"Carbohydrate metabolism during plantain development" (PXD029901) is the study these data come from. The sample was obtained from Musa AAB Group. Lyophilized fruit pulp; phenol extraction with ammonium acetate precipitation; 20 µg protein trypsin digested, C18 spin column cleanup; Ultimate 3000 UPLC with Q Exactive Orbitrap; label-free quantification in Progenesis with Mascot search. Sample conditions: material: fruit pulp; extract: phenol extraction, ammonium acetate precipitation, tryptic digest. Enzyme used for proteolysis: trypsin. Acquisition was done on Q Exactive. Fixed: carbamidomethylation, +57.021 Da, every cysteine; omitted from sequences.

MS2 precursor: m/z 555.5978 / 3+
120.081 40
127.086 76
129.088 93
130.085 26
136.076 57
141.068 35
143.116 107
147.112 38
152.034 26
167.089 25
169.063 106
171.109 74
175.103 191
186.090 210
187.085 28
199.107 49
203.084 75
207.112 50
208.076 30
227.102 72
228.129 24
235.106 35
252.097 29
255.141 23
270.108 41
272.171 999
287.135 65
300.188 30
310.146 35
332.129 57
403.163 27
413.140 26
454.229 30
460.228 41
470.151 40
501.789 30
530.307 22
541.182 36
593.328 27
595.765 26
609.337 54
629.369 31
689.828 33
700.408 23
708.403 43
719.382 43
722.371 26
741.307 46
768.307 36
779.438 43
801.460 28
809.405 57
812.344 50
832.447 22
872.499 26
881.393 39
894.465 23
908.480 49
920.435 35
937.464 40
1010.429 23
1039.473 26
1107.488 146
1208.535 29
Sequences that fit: {"GQTPEINLAGHCDPR": "85%", "anything else": "15%"}
PTMs: only the fixed ones
Molecular formula: C68H109N23O24S
Precursor error: -1.2 ppm
Backbone bonds with an ion: 5 of 14
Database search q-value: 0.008
Cleavage: one end was not made by the enzyme
Residues the ladder does not order: G1-T3, P4-I6, N7-L8, G10-D13, P14-R15
Assignments: 272.171: y2 | 741.307: y6 | 812.344: y7 | 1039.473: y9 | 689.828: y12++ | 287.135: b3 | 169.063: b2-NH3 | 270.108: b3-NH3 | 454.229: int. PEIN